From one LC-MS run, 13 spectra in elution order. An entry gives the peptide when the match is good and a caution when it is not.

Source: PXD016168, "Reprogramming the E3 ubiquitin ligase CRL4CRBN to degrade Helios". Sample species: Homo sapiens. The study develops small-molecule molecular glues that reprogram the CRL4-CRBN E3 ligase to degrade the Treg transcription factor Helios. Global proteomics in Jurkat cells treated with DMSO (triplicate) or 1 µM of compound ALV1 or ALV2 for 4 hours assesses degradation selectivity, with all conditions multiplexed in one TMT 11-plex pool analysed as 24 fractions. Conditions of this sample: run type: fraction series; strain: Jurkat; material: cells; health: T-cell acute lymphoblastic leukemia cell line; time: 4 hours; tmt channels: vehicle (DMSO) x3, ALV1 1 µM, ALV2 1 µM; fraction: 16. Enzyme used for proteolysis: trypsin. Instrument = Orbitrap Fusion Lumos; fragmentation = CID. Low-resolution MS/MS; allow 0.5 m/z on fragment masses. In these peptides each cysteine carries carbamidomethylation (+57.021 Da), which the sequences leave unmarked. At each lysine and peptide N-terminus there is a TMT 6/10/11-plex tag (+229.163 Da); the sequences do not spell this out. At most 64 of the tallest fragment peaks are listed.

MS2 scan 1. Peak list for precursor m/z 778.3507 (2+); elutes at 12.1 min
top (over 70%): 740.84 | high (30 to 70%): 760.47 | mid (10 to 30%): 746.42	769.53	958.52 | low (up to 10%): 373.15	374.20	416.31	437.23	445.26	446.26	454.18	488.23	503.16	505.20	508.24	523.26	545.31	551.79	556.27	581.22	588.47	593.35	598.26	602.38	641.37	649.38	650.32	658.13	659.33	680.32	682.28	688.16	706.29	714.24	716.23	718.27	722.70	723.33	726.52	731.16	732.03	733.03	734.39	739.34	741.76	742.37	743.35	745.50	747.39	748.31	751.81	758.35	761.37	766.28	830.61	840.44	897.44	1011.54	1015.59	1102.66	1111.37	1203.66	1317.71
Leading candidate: GSGGGGGGGGQGSTNYG 99%
Mods: only the fixed ones; Monoisotopic mass: 1554.6862 Da; Source protein: Isoform 3 of Heterogeneous nuclear ribonucleoprotein A/B (HNRNPAB, Q99729-3); Organism: Homo sapiens; Neutral mass: 1554.687 Da; Residues the ladder does not order: G1-S2, Y16-G17
Fragment matches: y6 (598.26); y7 (726.52); y10 (897.44); b2 (374.20); b5 (545.31); b6 (602.38); b7 (659.33); b10 (830.61); b11 (958.52); b12 (1015.59); b13 (1102.66); b14 (1203.66); b15 (1317.71); y5-18 (523.26); b7-18 (641.37); a9 (745.50); prec-18(2+) (769.53)

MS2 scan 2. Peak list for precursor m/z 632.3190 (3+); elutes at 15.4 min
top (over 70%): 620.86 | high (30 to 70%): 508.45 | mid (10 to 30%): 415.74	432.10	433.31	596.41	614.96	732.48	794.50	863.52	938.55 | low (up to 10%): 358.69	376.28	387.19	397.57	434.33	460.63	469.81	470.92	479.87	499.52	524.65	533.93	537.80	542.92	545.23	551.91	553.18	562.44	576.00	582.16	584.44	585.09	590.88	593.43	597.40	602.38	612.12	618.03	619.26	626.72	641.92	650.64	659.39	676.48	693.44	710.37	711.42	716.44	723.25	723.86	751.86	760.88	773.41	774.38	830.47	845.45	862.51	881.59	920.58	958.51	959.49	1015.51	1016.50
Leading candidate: GSGGGGGGGGQGS[-18.0106]TNYGK 45% / GSGGGGGGGGQGST[-18.0106]NYGK 40%
The doubt is over which residue is modified.
Source protein: Isoform 3 of Heterogeneous nuclear ribonucleoprotein A/B (HNRNPAB, Q99729-3); Organism: Homo sapiens; Neutral mass: 1893.935 Da
Fragment matches, taking the likeliest candidate: y1 (376.28); y2 (433.31); y3 (596.41); y4 (710.37); b5 (545.23); b6 (602.38); b7 (659.39); b8 (716.44); b9 (773.41); b9(2+) (387.19); b10 (830.47); b10(2+) (415.74); b11 (958.51); b12 (1015.51); b12(2+) (508.45); b14(2+) (593.43); y4-17 (693.44); y5-17 (794.50); y6-18 (862.51); y6-17 (863.52); b12-18(2+) (499.52); y2 isotope (434.33); y3 isotope (597.40); y4 isotope (711.42); b9 isotope (774.38); b11 isotope (959.49); b12 isotope (1016.50)

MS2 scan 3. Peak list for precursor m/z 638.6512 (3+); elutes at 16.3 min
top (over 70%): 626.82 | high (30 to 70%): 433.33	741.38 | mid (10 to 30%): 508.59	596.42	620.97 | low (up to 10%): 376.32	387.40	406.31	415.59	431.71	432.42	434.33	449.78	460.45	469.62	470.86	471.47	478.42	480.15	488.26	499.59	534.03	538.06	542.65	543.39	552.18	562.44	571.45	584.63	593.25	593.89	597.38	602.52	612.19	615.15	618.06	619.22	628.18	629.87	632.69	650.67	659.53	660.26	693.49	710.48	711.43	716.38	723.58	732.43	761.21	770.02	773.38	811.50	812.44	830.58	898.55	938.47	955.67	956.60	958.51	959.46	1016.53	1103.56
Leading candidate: GSGGGGGGGGQ[+0.9840]GSTNYGK 98%
Mods: deamidation on Q11; Monoisotopic mass: 1912.9281 Da; Source protein: Isoform 3 of Heterogeneous nuclear ribonucleoprotein A/B (HNRNPAB, Q99729-3); Organism: Homo sapiens; Neutral mass: 1912.932 Da; Residues the ladder does not order: G1-G8
Fragment matches: y1 (376.32); y2 (433.33); y3 (596.42); y4 (710.48); y5 (811.50); y5(2+) (406.31); y6(2+) (449.78); y7 (955.67); y9(2+) (571.45); b8 (716.38); b9 (773.38); b10 (830.58); b11 (959.46); b11(2+) (480.15); b12 (1016.53); b12(2+) (508.59); b13 (1103.56); b13(2+) (552.18); b16(2+) (741.38); b17(2+) (770.02); b14-18(2+) (593.89); y2 isotope (434.33); y3 isotope (597.38); y4 isotope (711.43); y7 isotope (956.60)

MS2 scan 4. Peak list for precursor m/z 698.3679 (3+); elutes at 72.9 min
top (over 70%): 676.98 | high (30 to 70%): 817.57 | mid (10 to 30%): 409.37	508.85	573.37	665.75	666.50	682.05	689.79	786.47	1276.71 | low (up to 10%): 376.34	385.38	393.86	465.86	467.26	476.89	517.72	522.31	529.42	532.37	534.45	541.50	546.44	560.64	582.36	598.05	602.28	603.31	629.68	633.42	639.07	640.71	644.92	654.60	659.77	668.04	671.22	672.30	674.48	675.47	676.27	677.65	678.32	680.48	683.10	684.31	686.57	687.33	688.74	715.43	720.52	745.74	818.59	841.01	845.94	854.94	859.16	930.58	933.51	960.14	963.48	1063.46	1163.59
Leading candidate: AAS[+27.9949]DIAM[+15.9949]TELPPTHPIR 85% / another sequence or form 15%
Mods: formylation on S3 and oxidation on M7; Monoisotopic mass: 2092.0826 Da; Source protein: 14-3-3 protein epsilon (YWHAE, P62258); Organism: Homo sapiens; Neutral mass: 2092.082 Da; Residues the ladder does not order: A1-D4, T8-E9, P12-T13, P15-I16
Fragment matches: y3 (385.38); y4 (522.31); y6 (720.52); y7 (817.57); y7(2+) (409.37); y8 (930.58); y8(2+) (465.86); y12(2+) (689.79); b4 (602.28); b5 (715.43); b6 (786.47); b7 (933.51); b9 (1163.59); b9(2+) (582.36); b10 (1276.71); b14(2+) (854.94); b16(2+) (960.14); b8-18(2+) (508.85); b9-18(2+) (573.37); y7 isotope (818.59)

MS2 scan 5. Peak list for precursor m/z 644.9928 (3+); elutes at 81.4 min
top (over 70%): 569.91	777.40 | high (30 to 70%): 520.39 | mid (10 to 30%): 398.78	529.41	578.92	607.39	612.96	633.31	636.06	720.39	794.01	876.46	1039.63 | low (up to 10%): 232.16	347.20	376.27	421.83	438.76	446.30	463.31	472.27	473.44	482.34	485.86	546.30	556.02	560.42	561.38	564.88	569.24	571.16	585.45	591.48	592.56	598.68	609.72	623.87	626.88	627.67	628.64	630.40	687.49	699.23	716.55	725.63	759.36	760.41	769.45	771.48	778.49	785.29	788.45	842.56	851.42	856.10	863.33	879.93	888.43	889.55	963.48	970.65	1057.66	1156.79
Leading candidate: EILGT[+27.9949]AQSVGCNVDGR 85% / another sequence or form 15%
Mods: formylation on T5; Monoisotopic mass: 1931.9574 Da; Source protein: Large ribosomal subunit protein uL11 (RPL12, P30050); Organism: Homo sapiens; Neutral mass: 1931.957 Da; Residues the ladder does not order: E1-I2, G4-T5, G15-R16
Fragment matches: y2 (232.16); y3 (347.20); y4 (446.30); y5 (560.42); y6 (720.39); y7 (777.40); y8 (876.46); y8(2+) (438.76); y9 (963.48); y9(2+) (482.34); y10(2+) (546.30); b2 (472.27); b3 (585.45); b5 (771.48); b6 (842.56); b7 (970.65); b8 (1057.66); b8(2+) (529.41); b9 (1156.79); b9(2+) (578.92); b10(2+) (607.39); b11(2+) (687.49); b13(2+) (794.01); y7-18 (759.36); b8-18 (1039.63); b8-18(2+) (520.39); b9-18(2+) (569.91); y5 isotope (561.38); y7 isotope (778.49)

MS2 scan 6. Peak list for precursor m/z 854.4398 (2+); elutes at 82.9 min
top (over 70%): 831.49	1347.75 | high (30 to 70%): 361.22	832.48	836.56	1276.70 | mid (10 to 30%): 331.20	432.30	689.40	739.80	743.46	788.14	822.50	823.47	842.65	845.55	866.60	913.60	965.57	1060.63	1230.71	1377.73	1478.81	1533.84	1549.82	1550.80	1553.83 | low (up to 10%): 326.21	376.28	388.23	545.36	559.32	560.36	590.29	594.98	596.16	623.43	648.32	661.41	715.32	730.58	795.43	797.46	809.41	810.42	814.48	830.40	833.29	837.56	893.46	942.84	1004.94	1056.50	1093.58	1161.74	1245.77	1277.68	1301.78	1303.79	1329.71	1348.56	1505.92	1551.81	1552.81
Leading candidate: TTPS[+27.9949]VVAFTADGER 85% / another sequence or form 15%
Mods: formylation on S4; Monoisotopic mass: 1706.8678 Da; Source protein: Stress-70 protein, mitochondrial (HSPA9, P38646); Organism: Homo sapiens; Neutral mass: 1706.865 Da; Residues the ladder does not order: S4-V5, A10-D11, G12-E13
Fragment matches: y3 (361.22); y6 (648.32); y7 (795.43); y8 (866.60); y9 (965.57); y11(2+) (590.29); y12 (1276.70); y13 (1377.73); y13(2+) (689.40); b1 (331.20); b2 (432.30); b5 (743.46); b6 (842.65); b7 (913.60); b8 (1060.63); b9 (1161.74); b11 (1347.75); b13 (1533.84); b11-18 (1329.71); a6 (814.48); a13 (1505.92); prec-18(2+) (845.55); y12 isotope (1277.68); b11 isotope (1348.56)

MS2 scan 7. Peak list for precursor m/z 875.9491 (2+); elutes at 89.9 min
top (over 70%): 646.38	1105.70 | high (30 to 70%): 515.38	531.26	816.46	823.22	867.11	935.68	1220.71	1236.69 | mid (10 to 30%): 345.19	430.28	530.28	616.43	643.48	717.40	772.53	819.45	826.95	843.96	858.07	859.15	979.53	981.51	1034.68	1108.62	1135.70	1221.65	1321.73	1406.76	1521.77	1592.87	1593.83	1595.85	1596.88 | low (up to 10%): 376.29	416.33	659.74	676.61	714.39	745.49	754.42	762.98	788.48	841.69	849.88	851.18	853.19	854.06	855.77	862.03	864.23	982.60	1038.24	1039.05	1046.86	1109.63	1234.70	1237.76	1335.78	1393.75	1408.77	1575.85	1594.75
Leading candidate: DADDAVYELN[-17.0265]GK 75% / another sequence or form 25%
Neutral mass: 1749.884 Da
Fragment matches: y1 (376.29); y3 (530.28); y4 (643.48); y5 (772.53); y6 (935.68); y7 (1034.68); y8 (1105.70); y9 (1220.71); y10 (1335.78); y11 (1406.76); b1 (345.19); b3 (531.26); b4 (646.38); b5 (717.40); b6 (816.46); b7 (979.53); b8 (1108.62); y5-18 (754.42); a6 (788.48); prec-18(2+) (867.11); b8 isotope (1109.63)

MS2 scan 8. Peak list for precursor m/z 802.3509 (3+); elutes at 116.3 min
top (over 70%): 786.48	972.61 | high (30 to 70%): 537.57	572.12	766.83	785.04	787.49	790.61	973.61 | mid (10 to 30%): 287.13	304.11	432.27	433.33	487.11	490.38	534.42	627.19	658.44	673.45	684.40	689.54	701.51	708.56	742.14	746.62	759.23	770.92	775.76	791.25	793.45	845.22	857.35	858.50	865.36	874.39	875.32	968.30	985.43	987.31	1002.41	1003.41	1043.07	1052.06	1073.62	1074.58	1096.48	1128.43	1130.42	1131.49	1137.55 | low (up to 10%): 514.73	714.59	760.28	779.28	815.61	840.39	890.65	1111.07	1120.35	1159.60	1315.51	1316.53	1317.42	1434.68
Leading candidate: DNLTLWTSDQQDDD[-18.0106]GGEGNN 50% / DNLTLWTSDQQDD[-18.0106]DGGEGNN 15% / DNLTLWTSDQQD[-18.0106]DDGGEGNN 15% / another sequence or form 20%
The doubt is over which residue is modified.
Neutral mass: 2404.031 Da
Fragment matches, taking the likeliest candidate: y3 (304.11); y4 (433.33); y5 (490.38); y8 (759.23); y9 (874.39); y10 (1002.41); y11 (1130.42); b4 (673.45); b5 (786.48); b6 (972.61); b7 (1073.62); b7(2+) (537.57); b11(2+) (766.83); b16(2+) (987.31); y3-17 (287.13); y13-17 (1315.51); y8 isotope (760.28); b5 isotope (787.49); y9 isotope (875.32); b6 isotope (973.61); y10 isotope (1003.41); y13-17 isotope (1316.53)

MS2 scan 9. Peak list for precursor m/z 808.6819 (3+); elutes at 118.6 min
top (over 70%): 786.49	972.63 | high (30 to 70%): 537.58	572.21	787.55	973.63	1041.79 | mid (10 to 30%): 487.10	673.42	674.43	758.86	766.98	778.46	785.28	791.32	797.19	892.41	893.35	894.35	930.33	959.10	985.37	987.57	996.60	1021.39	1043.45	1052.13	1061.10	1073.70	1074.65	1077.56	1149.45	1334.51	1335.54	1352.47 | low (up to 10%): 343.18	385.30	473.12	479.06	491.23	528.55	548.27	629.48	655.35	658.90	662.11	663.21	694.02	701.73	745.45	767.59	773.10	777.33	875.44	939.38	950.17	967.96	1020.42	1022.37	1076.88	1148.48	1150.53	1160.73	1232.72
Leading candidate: DNLTLWTSDQQ[+0.9840]DDDGGEGNN 50% / DNLTLWTSDQ[+0.9840]QDDDGGEGNN 40%
The doubt is over which residue is modified.
Source protein: 14-3-3 protein gamma (YWHAG, P61981); Organism: Homo sapiens; Neutral mass: 2423.024 Da
Fragment matches, taking the likeliest candidate: y8 (777.33); y9 (892.41); y10 (1021.39); y11 (1149.45); b4 (673.42); b5 (786.49); b6 (972.63); b7 (1073.70); b7(2+) (537.58); b8 (1160.73); b11(2+) (766.98); b14(2+) (939.38); b15(2+) (967.96); b16(2+) (996.60); b17(2+) (1061.10); y13-17 (1334.51); b4-18 (655.35); b15-18(2+) (959.10); b16-18(2+) (987.57); b17-18(2+) (1052.13); b4 isotope (674.43); b5 isotope (787.55); y10 isotope (1022.37); b7 isotope (1074.65); y11 isotope (1150.53)

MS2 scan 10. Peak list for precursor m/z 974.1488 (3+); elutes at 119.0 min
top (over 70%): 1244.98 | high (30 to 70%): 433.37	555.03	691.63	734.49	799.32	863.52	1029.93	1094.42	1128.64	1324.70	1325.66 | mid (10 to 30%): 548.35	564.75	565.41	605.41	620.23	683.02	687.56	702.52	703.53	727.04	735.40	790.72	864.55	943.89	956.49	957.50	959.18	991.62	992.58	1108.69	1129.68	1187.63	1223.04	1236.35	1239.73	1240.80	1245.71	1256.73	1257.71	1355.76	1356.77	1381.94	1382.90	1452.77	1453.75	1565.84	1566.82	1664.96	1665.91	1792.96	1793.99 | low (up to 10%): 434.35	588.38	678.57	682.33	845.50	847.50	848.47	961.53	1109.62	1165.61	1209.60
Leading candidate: TQT[+27.9949]VCNFTDGALVQHQEWDGK 45% / T[+27.9949]QTVCNFTDGALVQHQEWDGK 45%
The doubt is over which residue is modified.
Neutral mass: 2919.425 Da
Fragment matches, taking the likeliest candidate: y2 (433.37); y3 (548.35); y4 (734.49); y5 (863.52); y6 (991.62); y7 (1128.64); y8 (1256.73); y9 (1355.76); y9(2+) (678.57); y12(2+) (799.32); b3 (588.38); b4 (687.56); b5 (847.50); b6 (961.53); b7(2+) (555.03); b8 (1209.60); b9 (1324.70); b10(2+) (691.63); b11 (1452.77); b11(2+) (727.04); b12 (1565.84); b13 (1664.96); b14 (1792.96); b16(2+) (1029.93); b17(2+) (1094.42); b19(2+) (1244.98); y5-18 (845.50); y8-17 (1239.73); b8(2+) or y14(3+) (605.41); b7 or y17-18(2+) (1108.69); y2 isotope (434.35); y4 isotope (735.40); y5 isotope (864.55); y6 isotope (992.58); y7 isotope (1129.68); y8-17 isotope (1240.80); y8 isotope (1257.71); b9 isotope (1325.66); y9 isotope (1356.77); b11 isotope (1453.75); b12 isotope (1566.82); b14 isotope (1793.99)

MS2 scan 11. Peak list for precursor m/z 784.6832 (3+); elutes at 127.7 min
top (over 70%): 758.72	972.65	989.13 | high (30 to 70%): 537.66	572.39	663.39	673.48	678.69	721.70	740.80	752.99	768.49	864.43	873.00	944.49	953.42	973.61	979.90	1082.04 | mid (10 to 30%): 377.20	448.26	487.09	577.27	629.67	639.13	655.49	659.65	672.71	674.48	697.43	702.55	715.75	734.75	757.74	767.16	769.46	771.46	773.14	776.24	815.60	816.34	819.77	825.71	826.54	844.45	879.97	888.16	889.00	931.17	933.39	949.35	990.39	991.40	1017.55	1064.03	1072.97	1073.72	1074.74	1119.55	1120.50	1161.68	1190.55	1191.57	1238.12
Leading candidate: DNLTLWTSDQQ[+0.9840]DEEAGEGN 35% / DN[+0.9840]LTLWTSDQQDEEAGEGN 20% / DNLTLWTSDQ[+0.9840]QDEEAGEGN 10% / another sequence or form 35%
The doubt is over which residue is modified.
Neutral mass: 2351.028 Da
Fragment matches, taking the likeliest candidate: y9 (949.35); b3 (572.39); b4 (673.48); b6 (972.65); b7 (1073.72); b10(2+) (702.55); b11(2+) (767.16); b13(2+) (889.00); b14(2+) (953.42); b15(2+) (989.13); b16(2+) (1017.55); b17(2+) (1082.04); b4-18 (655.49); b5-18 (768.49); b12-18(2+) (815.60); b4 isotope (674.48); b5-18 isotope (769.46); b7 isotope (1074.74)

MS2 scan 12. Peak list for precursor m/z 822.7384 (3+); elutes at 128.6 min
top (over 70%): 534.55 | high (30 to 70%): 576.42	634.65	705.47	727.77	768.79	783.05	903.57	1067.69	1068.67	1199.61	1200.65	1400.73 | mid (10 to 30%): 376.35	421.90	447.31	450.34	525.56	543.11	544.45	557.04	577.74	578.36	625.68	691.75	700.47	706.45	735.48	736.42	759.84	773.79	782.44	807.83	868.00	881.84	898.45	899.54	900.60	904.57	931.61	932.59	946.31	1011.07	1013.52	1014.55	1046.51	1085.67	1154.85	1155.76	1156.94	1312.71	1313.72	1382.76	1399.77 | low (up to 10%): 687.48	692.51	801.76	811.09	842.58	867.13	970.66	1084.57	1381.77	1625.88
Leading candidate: FS[+27.9949]GWYDADLSPAGHEEAK 85% / another sequence or form 15%
Mods: formylation on S2; Monoisotopic mass: 2465.1905 Da; Source protein: Phosphoglycerate mutase 1 (PGAM1, P18669); Organism: Homo sapiens; Neutral mass: 2465.193 Da; Residues the ladder does not order: F1-W4
Fragment matches: y1 (376.35); y2 (447.31); y3 (576.42); y4 (705.47); y5 (842.58); y5(2+) (421.90); y6 (899.54); y6(2+) (450.34); y7 (970.66); y8 (1067.69); y8(2+) (534.55); y10(2+) (634.65); y11 (1382.76); y12(2+) (727.77); b4 (735.48); b5 (898.45); b6 (1013.52); b7 (1084.57); b8 (1199.61); b9 (1312.71); b10 (1399.77); b10(2+) (700.47); b14(2+) (881.84); b15(2+) (946.31); y4-18 (687.48); b10-18 (1381.77); y4 isotope (706.45); b4 isotope (736.42); y6 isotope (900.60); b6 isotope (1014.55); y8 isotope (1068.67)

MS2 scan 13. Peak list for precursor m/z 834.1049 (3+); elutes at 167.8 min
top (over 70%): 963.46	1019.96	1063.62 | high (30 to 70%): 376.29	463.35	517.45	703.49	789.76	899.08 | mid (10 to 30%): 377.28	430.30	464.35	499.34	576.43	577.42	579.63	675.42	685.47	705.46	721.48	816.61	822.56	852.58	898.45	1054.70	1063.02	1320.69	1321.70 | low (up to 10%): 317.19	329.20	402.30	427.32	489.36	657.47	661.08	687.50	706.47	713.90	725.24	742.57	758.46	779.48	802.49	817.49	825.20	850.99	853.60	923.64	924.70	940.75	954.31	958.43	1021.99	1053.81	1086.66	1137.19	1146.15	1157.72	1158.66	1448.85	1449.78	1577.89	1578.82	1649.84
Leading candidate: GIVDQSQ[+0.9840]QAYQEAFEISK 80% / GIVDQ[+0.9840]SQQAYQEAFEISK 10% / GIVDQSQQ[+0.9840]AYQEAFEISK 10%
The doubt is over which residue is modified.
Source protein: 14-3-3 protein zeta/delta (YWHAZ, P63104); Organism: Homo sapiens; Neutral mass: 2499.293 Da
Fragment matches, taking the likeliest candidate: y1 (376.29); y2 (463.35); y3 (576.43); y4 (705.46); y5 (852.58); y6 (923.64); b3 (499.34); b5 (742.57); b7 (958.43); b8 (1086.66); b9 (1157.72); b9(2+) (579.63); b10 (1320.69); b10(2+) (661.08); b11 (1448.85); b12 (1577.89); b12(2+) (789.76); b13(2+) (825.20); b14(2+) (898.45); b16(2+) (1019.96); b17(2+) (1063.02); y4-18 (687.50); y1 isotope (377.28); y2 isotope (464.35); y3 isotope (577.42); y4 isotope (706.47); y5 isotope (853.60); y6 isotope (924.70); b9 isotope (1158.66)